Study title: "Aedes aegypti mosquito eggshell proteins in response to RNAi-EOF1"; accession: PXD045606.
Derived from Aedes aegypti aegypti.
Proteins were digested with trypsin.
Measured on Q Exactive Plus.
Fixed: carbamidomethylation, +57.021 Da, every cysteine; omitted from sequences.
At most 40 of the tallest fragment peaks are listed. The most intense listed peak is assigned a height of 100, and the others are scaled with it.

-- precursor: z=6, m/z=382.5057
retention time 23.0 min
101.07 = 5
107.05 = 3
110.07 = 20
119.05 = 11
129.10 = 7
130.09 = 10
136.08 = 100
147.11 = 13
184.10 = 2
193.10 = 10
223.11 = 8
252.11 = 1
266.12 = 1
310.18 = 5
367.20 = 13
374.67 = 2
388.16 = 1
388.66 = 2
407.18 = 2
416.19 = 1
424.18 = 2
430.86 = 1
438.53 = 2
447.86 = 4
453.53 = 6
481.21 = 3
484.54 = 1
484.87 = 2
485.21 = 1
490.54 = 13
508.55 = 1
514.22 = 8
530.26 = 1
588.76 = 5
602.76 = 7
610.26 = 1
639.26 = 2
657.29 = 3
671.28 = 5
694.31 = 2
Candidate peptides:
#1 SYHNHHAYGHHQAYGYGYK, very high
Modifications: none
Protein match: Uncharacterized protein (110678128, A0A6I8U5S9)
Species: Aedes aegypti
Order not fixed by the main ion series: S1-H3, N4-H5, Y8-H10, Y14-G15
Peak assignments:
m/z 101.07: Q immonium
m/z 110.07: H immonium
m/z 129.10: y(1)-H2O
m/z 130.09: y(1)-NH3
m/z 136.08: Y immonium
m/z 147.11: y(1)
m/z 184.10: y(3)^2
m/z 223.11: a(2)
m/z 252.11: int. HN
m/z 266.12: int. HQ
m/z 310.18: y(2)
m/z 367.20: y(3)
m/z 388.16: b(3)
m/z 388.66: b(6)^2
m/z 424.18: b(7)^2
m/z 447.86: b(11)^3
m/z 490.54: b(12)^3
m/z 514.22: b(13)^3
m/z 530.26: y(4)
m/z 602.76: b(10)^2
m/z 639.26: b(5)
m/z 671.28: b(11)^2